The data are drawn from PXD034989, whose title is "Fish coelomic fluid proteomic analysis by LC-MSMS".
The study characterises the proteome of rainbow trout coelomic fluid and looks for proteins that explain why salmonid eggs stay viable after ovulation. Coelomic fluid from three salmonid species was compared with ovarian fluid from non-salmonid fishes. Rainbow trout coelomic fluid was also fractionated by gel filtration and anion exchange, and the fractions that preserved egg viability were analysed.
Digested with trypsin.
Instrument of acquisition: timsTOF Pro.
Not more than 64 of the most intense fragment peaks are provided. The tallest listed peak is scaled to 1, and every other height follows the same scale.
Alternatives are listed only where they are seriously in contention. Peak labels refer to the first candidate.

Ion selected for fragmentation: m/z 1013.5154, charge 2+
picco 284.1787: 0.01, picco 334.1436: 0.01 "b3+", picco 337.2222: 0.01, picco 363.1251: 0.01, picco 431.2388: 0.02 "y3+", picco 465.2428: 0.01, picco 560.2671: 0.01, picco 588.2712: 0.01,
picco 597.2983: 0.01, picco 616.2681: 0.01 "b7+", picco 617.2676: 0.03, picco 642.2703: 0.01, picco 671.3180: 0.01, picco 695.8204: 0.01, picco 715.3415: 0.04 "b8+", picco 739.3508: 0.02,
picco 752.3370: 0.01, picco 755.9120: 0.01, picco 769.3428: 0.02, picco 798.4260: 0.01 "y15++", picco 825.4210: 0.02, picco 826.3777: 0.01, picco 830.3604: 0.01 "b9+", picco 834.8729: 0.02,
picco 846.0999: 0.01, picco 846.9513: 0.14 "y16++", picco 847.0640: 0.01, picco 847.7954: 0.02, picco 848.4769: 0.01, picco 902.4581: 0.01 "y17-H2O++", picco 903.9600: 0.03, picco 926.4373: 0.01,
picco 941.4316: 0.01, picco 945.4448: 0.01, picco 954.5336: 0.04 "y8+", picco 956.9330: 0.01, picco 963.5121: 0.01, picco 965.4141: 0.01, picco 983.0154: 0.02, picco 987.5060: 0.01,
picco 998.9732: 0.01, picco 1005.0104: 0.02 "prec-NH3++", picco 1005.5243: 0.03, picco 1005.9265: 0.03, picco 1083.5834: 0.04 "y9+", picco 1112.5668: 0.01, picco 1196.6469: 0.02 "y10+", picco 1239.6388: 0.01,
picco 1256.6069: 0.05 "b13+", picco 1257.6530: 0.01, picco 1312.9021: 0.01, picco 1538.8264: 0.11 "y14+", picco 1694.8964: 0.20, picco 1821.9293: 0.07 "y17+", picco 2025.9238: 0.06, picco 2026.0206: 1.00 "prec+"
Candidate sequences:
  GFEPGGAVDIEAIPLEFHK 0.99
Formula: C94H140N22O28
Monoisotopic mass: 2025.0207 Da
Bonds covered: 11 of 18
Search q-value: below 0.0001
Measured neutral mass: 2025.016 Da
Residues the ladder does not order: G1-F2, G6-A7, A12-I13, P14-E16, F17-K19